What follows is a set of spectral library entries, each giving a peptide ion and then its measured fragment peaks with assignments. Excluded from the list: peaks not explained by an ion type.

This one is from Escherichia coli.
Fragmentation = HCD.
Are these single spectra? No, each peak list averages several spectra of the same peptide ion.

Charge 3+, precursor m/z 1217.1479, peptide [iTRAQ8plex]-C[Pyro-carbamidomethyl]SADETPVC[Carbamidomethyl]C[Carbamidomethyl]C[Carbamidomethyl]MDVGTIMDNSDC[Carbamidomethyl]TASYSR
pic 133.044 / 35 <imm. C(cam)>
pic 169.135 / 19 <internal PV-CO>
pic 175.121 / 25 <y1>
pic 197.130 / 8 <internal PV>
pic 262.153 / 30 <y2>
pic 321.071 / 27 <internal C[Carbamidomethyl]C[Carbamidomethyl]>
pic 357.162 / 11 <internal PVC[Carbamidomethyl]>
pic 407.108 / 21 <internal C[Carbamidomethyl]MD>
pic 425.218 / 16 <y3>
pic 481.103 / 14 <internal C[Carbamidomethyl]C[Carbamidomethyl]C[Carbamidomethyl]>
pic 512.251 / 34 <y4>
pic 567.140 / 22 <internal C[Carbamidomethyl]C[Carbamidomethyl]MD>
pic 583.286 / 15 <y5>
pic 684.339 / 12 <y6>
pic 721.317 / 45 <b4>
pic 844.370 / 32 <y7>
pic 850.358 / 43 <b5>
pic 933.398 / 27 <b6-H2O>
pic 951.410 / 100 <b6>
pic 1046.424 / 14 <y9>
pic 1048.445 / 7 <b7>
pic 1147.533 / 51 <b8>
pic 1160.467 / 27 <y10>
pic 1275.506 / 26 <y11>
pic 1307.553 / 15 <b9>
pic 1406.544 / 40 <y12>
pic 1519.596 / 12 <y13>
pic 1660.659 / 8 <y15-NH3>
pic 1677.706 / 28 <y15>
pic 1678.685 / 25 <y15 13C>
Estimated confidence: 99%

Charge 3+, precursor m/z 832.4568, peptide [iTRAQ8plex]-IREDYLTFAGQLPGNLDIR
pic 101.072 / 35 <imm. Q>
pic 102.056 / 20 <imm. E>
pic 136.077 / 62 <imm. Y>
pic 175.121 / 53 <y1>
pic 288.206 / 100 <y2>
pic 305.212 / 43 <tag ion>
pic 409.739 / 33 <b4^2>
pic 418.297 / 62 <b1>
pic 491.273 / 20 <b5^2>
pic 547.816 / 20 <b6^2>
pic 589.333 / 31 <b7-H2O^2>
pic 598.337 / 29 <b7^2>
pic 671.874 / 21 <b8^2>
pic 707.395 / 18 <b9^2>
pic 784.439 / 97 <y7>
pic 818.468 / 19 <b4>
pic 1082.605 / 23 <y10>
Estimated confidence: 99%

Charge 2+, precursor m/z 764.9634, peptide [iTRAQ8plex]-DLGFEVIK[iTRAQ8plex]
pic 305.210 / 14 <tag ion>
pic 420.238 / 100 <b1>
pic 451.316 / 60 <y1>
pic 505.330 / 8 <a2>
pic 533.323 / 18 <b2>
pic 564.401 / 19 <y2>
pic 590.344 / 26 <b3>
pic 663.472 / 9 <y3>
pic 709.420 / 11 <a4>
pic 737.414 / 17 <b4>
pic 866.457 / 41 <b5>
pic 965.523 / 28 <b6>
pic 996.604 / 11 <y6>
pic 1078.611 / 19 <b7>
pic 1109.693 / 8 <y7>
Estimated confidence: 99%

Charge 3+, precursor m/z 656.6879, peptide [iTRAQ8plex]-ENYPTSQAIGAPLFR
pic 101.072 / 37 <imm. Q>
pic 136.077 / 71 <imm. Y>
pic 175.120 / 100 <y1>
pic 305.212 / 33 <tag ion>
pic 434.257 / 40 <b1>
pic 532.331 / 27 <y4>
pic 548.298 / 63 <b2>
pic 603.364 / 28 <y5>
pic 660.388 / 74 <y6>
pic 683.370 / 29 <a3>
pic 711.363 / 76 <b3>
pic 773.476 / 32 <y7>
Estimated confidence: 99%

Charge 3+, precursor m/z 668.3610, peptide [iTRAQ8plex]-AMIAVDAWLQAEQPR
pic 101.072 / 14 <imm. Q>
pic 102.056 / 8 <imm. E>
pic 159.093 / 100 <imm. W>
pic 171.114 / 6 <internal AV>
pic 175.121 / 23 <y1>
pic 215.104 / 6 <internal VD>
pic 242.152 / 11 <internal LQ>
pic 255.148 / 20 <y2-NH3>
pic 272.175 / 28 <y2>
pic 286.142 / 9 <internal AVD>
pic 305.213 / 7 <tag ion>
pic 376.250 / 23 <b1>
pic 400.234 / 12 <y3>
pic 507.293 / 34 <b2>
pic 529.278 / 13 <y4>
pic 600.316 / 25 <y5>
pic 620.378 / 30 <b3>
pic 691.416 / 32 <b4>
pic 711.352 / 8 <y6-NH3>
pic 728.376 / 35 <y6>
pic 790.485 / 8 <b5>
pic 841.461 / 25 <y7>
pic 905.513 / 24 <b6>
pic 976.551 / 25 <b7>
pic 1027.540 / 8 <y8>
Estimated confidence: 99%